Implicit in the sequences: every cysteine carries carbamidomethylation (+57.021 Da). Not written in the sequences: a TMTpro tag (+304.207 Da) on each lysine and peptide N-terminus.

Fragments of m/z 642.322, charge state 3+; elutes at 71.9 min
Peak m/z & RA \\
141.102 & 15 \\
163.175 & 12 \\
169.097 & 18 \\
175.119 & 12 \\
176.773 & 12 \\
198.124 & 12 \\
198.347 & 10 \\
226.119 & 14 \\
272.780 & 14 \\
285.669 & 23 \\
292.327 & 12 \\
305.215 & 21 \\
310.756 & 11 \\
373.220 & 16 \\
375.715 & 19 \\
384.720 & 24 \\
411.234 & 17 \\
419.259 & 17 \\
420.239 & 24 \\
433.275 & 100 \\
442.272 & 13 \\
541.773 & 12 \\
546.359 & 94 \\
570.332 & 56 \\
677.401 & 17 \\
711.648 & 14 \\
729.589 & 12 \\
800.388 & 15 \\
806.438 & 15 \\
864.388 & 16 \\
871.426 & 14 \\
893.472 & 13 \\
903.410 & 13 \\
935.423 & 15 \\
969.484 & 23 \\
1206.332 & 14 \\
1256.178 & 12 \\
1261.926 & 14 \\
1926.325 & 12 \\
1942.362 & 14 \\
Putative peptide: QLMESPANEM(ox)TPTR (confident)
Molecular formula: C73[13C]7H134N20[15N]2O28S2 | Theoretical neutral mass: 1923.9355 Da | Neutral mass: 1923.944 Da | Order not shown by the fragments: N8-T11, P12-T13
Explained peaks: y1 at 175.119, tag ion at 305.215, y3 at 373.220, b1 at 433.275, b2 at 546.359, b3 at 677.401, y7-CH4SO at 800.388, b4 at 806.438, y7 at 864.388, y8-CH4SO at 871.426, b5 at 893.472, y8 at 935.423

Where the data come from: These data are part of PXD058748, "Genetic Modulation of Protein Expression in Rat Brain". The sample was sourced from Rattus norvegicus. Conditions of this sample: material: whole brain. Protein cleavage by trypsin. Acquired on Orbitrap Fusion with HCD.